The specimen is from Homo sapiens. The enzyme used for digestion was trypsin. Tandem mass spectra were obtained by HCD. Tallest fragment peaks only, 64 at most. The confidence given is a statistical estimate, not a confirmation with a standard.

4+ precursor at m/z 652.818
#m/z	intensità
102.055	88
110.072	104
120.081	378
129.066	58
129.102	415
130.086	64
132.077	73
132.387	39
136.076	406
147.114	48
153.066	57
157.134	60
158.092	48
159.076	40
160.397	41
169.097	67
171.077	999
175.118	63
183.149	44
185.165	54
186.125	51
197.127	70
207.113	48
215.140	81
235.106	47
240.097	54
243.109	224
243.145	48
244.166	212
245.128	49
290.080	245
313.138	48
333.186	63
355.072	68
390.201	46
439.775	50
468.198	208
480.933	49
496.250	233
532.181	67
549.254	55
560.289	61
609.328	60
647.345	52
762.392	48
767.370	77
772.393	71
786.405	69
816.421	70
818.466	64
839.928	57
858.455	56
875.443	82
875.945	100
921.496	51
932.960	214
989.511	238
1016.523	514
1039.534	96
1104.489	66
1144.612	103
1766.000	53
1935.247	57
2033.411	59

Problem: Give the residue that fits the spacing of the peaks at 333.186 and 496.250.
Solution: Delta = 163.064; match: tyrosine (Y) (residue mass 163.063).

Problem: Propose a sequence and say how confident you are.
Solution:
  (carb)-DMNQVLDAYENKKPFYLYTGR [almost certain, 99%]

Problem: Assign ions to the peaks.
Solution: 1016.523 [y8] | 136.076 [Imm-Y] | 120.081 [Imm-F] | 290.080 [b2] | 989.511 [y16++] | 496.250 [y4] | 932.960 [y15++] | 1144.612 [y9] | 875.945 [y14++ isotope] | 102.055 [Imm-E] | 875.443 [y14++] | 772.393 [y6] | 532.181 [b4] | 175.118 [y1] | 333.186 [y3] | 560.289 [y13+++] | 609.328 [y5] | 839.928 [y13++] | 158.092 [y1-NH3]

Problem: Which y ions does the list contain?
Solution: y1, y3, y4, y5, y6, y8, y9, y13, y14, y15 and y16.